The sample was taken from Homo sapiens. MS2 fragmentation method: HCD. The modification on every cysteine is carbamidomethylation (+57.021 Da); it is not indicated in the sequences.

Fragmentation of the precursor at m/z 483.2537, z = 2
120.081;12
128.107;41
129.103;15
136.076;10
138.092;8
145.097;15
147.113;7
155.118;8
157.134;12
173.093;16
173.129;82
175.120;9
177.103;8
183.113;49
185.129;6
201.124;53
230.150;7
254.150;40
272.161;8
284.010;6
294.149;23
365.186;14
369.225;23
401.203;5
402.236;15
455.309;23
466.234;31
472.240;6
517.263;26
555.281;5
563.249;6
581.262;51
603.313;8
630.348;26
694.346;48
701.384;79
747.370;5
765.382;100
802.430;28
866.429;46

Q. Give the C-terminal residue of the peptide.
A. K, that is, lysine.

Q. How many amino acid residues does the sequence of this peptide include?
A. 9 residues.

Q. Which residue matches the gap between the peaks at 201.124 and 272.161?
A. The gap comes to 71.037. The residue that fits is alanine (A), residue mass 71.037.

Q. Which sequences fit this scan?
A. VTALDTAM[+15.9949]K (99%)

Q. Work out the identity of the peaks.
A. y1 at 147.11; y2 at 294.15; y3 at 365.19; y4 at 466.23; y5 at 581.26; y6 at 694.35; y7 at 765.38; y8 at 866.43; b2 at 201.12; b3 at 272.16; y1-H2O at 129.10; y2-CH4SO at 230.15; y4-CH4SO at 402.24; y5-CH4SO at 517.26; y5-H2O at 563.25; y6-CH4SO at 630.35; y7-CH4SO at 701.38; y7-H2O at 747.37; y8-CH4SO at 802.43; b2-H2O at 183.11; b3-H2O at 254.15; a2 at 173.13; int(TA-CO) at 145.10; int(AL-CO) at 157.13; int(TA) at 173.09; int(AL) at 185.13; int(TALD) at 401.20